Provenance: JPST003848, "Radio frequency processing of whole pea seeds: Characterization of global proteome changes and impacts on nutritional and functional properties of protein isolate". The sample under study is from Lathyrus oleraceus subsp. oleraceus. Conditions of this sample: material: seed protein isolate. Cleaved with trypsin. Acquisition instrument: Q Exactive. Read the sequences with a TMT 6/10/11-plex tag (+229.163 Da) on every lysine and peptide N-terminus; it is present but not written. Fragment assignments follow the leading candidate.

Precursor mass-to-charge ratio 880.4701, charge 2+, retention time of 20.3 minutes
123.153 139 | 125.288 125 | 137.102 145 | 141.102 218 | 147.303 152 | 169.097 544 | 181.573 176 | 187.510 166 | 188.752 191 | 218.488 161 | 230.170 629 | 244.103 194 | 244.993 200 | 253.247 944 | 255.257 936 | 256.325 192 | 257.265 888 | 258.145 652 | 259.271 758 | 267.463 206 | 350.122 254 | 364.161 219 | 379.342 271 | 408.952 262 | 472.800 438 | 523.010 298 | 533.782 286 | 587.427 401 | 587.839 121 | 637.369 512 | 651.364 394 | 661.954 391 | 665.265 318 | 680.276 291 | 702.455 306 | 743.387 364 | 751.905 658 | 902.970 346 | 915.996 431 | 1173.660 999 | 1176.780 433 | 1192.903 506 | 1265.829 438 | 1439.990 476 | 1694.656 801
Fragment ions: b6+ (1173.660), b9++ (751.905), y3+ (258.145), intact tag (230.170), b1+ (587.427), b7++ (651.364), b9-NH3++ (743.387)
Ranked matches: {"KQQESNQSNPAA": "90%"}
Mods: only the fixed ones; Elemental formula: C67[13C]8H124N20[15N]2O26; Calculated monoisotopic mass: 1758.9266 Da; Precursor mass error: -0.6 ppm; Matched intensity: 23%; Bond coverage: 4 of 11; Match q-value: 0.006; Organism: Pisum sativum; Order taken from the database: Q2-N6, S8-N9, P10-A12